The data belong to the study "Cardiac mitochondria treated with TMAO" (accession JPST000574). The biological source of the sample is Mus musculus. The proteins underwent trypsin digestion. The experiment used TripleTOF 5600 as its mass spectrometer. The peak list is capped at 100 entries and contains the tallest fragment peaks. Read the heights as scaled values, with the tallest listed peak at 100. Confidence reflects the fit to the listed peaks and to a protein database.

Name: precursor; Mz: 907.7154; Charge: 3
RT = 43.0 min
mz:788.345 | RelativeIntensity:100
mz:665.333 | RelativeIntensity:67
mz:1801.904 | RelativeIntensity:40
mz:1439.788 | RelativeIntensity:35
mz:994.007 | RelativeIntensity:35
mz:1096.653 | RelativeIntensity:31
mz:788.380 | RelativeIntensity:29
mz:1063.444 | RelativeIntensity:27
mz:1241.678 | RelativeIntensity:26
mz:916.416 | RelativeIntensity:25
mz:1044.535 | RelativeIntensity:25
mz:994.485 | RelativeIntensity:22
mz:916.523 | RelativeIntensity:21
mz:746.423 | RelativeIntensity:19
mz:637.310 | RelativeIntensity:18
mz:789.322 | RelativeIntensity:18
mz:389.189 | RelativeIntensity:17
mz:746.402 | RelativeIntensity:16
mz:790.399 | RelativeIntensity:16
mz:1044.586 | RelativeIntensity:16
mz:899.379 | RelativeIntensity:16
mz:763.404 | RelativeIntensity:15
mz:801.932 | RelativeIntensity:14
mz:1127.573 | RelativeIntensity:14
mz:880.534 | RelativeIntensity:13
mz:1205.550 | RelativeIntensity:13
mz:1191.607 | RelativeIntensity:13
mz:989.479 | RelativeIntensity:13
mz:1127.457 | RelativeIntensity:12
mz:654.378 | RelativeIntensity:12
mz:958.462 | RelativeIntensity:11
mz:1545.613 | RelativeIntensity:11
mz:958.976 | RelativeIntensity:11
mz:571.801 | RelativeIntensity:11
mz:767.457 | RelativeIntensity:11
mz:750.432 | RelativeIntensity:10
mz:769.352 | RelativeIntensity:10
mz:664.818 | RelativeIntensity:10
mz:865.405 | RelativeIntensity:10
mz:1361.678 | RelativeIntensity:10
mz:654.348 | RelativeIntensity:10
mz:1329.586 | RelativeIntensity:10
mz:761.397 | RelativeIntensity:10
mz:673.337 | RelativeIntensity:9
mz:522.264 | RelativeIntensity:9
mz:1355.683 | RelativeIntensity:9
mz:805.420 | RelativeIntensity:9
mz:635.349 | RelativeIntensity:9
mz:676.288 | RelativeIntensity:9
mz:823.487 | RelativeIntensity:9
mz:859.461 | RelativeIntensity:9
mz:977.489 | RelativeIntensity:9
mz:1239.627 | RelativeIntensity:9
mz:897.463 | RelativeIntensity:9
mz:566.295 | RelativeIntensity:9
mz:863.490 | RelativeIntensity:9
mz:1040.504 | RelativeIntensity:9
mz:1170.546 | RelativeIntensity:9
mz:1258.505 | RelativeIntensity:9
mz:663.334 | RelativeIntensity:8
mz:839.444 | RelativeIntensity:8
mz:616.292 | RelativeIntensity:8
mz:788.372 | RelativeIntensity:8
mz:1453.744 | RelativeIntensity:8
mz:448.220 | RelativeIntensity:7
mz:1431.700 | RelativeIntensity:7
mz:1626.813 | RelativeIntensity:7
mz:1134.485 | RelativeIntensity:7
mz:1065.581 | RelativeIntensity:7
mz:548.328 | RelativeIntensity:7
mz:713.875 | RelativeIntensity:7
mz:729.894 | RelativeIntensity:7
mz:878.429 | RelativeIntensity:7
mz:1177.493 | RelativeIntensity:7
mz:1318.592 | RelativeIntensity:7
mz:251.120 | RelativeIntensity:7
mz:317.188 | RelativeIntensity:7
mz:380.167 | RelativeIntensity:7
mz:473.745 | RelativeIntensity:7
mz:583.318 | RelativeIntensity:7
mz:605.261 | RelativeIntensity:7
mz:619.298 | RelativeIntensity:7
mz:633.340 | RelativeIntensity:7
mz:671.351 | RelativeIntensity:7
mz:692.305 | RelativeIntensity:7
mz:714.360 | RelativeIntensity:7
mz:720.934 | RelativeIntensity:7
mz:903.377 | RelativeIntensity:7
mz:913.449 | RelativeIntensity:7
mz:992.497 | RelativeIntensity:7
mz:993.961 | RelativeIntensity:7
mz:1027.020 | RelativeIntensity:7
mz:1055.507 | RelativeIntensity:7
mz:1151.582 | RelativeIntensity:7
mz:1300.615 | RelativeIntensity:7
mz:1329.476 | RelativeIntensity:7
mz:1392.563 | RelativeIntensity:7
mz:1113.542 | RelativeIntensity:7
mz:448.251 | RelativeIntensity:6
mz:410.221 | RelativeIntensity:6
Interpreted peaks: 251.120 (a2), 317.188 (y3), 380.167 (b3), 619.298 (b6-H2O), 637.310 (b6), 788.345 (y8), 789.322 (y15-NH3^2+), 865.405 (b8), 899.379 (y9-NH3), 916.416 (y9), 1063.444 (y10), 1127.457 (b10), 1258.505 (b11), 1545.613 (b14)
ID: MFTSGIDLM[Oxidation]DMASELM[Oxidation]QPSGDDAAR
Chance of being right: 70%
Also possible: MFTSGIDLMDM[Oxidation]ASELM[Oxidation]QPSGDDAAR (20%)
Positional isomers that this scan does not fully resolve.
Protein: Delta(3,5)-Delta(2,4)-dienoyl-CoA isomerase, mitochondrial (Ech1, O35459)
Location: 112-136
Species: Mus musculus
Observed mass: 2720.124 Da